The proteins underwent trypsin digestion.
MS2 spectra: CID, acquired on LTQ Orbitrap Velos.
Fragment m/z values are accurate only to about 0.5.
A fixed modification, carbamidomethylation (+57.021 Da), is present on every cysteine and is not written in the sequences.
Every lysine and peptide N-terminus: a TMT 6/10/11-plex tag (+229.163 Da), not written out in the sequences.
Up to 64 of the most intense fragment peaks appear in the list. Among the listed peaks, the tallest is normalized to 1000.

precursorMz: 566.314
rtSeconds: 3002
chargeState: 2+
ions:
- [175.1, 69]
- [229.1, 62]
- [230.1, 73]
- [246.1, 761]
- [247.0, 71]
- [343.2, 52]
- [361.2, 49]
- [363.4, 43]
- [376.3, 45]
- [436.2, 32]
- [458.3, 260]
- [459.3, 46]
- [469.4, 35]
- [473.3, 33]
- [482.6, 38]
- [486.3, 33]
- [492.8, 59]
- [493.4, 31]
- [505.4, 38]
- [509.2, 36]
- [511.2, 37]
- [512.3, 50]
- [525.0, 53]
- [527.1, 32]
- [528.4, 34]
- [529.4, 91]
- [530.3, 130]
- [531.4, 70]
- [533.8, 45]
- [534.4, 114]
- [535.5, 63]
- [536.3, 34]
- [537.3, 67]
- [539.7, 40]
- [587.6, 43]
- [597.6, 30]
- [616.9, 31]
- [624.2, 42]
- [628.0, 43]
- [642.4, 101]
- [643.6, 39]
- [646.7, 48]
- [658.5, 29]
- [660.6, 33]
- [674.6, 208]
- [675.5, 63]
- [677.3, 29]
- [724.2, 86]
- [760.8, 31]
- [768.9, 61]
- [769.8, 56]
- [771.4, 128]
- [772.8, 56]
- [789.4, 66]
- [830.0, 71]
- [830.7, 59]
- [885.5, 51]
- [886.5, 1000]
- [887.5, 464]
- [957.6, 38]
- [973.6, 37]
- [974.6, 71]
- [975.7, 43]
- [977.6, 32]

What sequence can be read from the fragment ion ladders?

Precursor m/z 566.314, charge 2+, neutral mass 1130.613 Da.

y-ion series, C-terminus onward, starting at 19.018 (water plus a proton):
y1 175.1: +156.1 = R
y2 246.1: +71.0 = A
y3 361.2: +115.1 = D
y? 789.4: +428.2 = a gap that fits A + K(+229.16) (order open)
How far from the last y ion to MH+? 342.2 = L/I with the terminal +229.16

b series, reading in from the N-terminus, initial value a proton (1.007):
b2 458.3: +457.3 = a gap that fits D + L/I, or E + V, or M + P, or N + N, after taking off the terminal +229.16 (order open)
b3 529.4: +71.1 = A
b4 642.4: +113.0 = L/I
b5 771.4: +129.0 = E
b6 886.5: +115.1 = D
b7 957.6: +71.1 = A
Remainder from the last b ion to MH+ minus water: 156.0 = R

Across the two ladders, b 458.3 to the complement of y 789.4: 115.1 = D

The spectrum matches LDALEDAR, whose calculated mass is 1130.613 Da. The mass differences alone cannot distinguish L from I.

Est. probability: 0.99
Fragment assignments: 886.5 [b6], 246.1 [y2], 887.5 [b6+i], 458.3 [b2], 771.4 [b5], 642.4 [b4], 529.4 [b3], 175.1 [y1], 789.4 [y7], 229.1 [y2-NH3], 361.2 [y3], 459.3 [b2+i], 643.6 [b4+i], 957.6 [b7], 511.2 [b3-H2O], 473.3 [y4-NH3]